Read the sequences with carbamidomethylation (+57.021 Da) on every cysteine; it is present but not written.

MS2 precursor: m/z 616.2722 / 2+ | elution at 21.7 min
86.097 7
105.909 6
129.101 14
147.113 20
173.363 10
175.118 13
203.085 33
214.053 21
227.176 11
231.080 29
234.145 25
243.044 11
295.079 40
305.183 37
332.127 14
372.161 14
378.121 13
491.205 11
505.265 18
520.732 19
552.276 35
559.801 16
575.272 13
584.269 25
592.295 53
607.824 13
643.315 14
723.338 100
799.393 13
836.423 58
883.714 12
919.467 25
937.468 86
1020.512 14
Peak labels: y1 +K = 147.11, y2 +S = 234.15, y3 +A = 305.18, y5 +AE = 505.27, y6 +S = 592.30, y7 +M = 723.34, y8 +I = 836.42, y9 +T = 937.47, b2 +M(ox)M(ox) = 295.08, y1-18 = 129.10, y6-17 = 575.27, y9-18 = 919.47, y10-64 = 1020.51, b2-64 = 231.08, b3-64 = 332.13, b3-18 = 378.12, b4-18 = 491.21, imm. L/I = 86.10
Top hit: M(ox)M(ox)TIMSAEASK (secure, 99%)
Modified residues: oxidation on M1 and oxidation on M2
Precursor mass error: +0.3 ppm
Intensity explained: 68%
Cleavages seen: 8 of 10
Protein: Small ribosomal subunit protein eS1 (RPS3A, A0A125YZM9)
Protein positions: 168-178
Organism: Toxoplasma gondii
Neutral mass: 1230.530 Da
Order taken from the database: A7-E8

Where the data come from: The sample derives from Toxoplasma gondii ME49. Sample details: strain: ME49; extract: in-gel tryptic digest. Enzyme used for proteolysis: trypsin. Spectra from Orbitrap Eclipse.